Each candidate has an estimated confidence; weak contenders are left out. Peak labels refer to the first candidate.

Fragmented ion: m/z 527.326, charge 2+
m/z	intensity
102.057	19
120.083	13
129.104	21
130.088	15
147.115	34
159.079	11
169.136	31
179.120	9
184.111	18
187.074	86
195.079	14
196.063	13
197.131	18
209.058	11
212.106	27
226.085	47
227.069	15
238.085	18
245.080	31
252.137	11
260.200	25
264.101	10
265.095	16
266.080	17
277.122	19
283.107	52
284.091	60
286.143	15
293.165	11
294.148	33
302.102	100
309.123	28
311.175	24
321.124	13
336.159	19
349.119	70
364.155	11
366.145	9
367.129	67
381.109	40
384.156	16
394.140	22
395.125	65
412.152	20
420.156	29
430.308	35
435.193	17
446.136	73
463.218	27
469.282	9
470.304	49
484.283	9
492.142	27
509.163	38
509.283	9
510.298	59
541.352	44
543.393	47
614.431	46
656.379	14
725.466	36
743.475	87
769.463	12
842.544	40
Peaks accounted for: 147.115 = y1, 260.200 = y2, 430.308 = y4, 543.393 = y5, 614.431 = y6, 743.475 = y7, 842.544 = y8, 470.304 = y9 2+, 212.106 = b2, 311.175 = b3, 129.104 = y1-H2O, 130.088 = y1-NH3, 725.466 = y7-H2O, 195.079 = b2-NH3, 293.165 = b3-H2O, 294.148 = b3-NH3, 184.111 = a2, 510.298 = internal PVEAL, 102.057 = imm(E)
Top hit: NPVEALGLLK [0.99]
PTMs: none; Chemical formula: C48H84N12O14; Intensity explained: 33%; Bonds covered: 8 of 9; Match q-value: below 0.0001; Neutral mass: 1052.637 Da

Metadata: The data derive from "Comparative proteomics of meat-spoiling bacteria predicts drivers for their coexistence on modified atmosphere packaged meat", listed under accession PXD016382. Recorded for this sample: material: bacterial cells; medium: meat simulation medium; time: exponential growth phase. Digested with trypsin. Acquired on Q Exactive HF-X with HCD.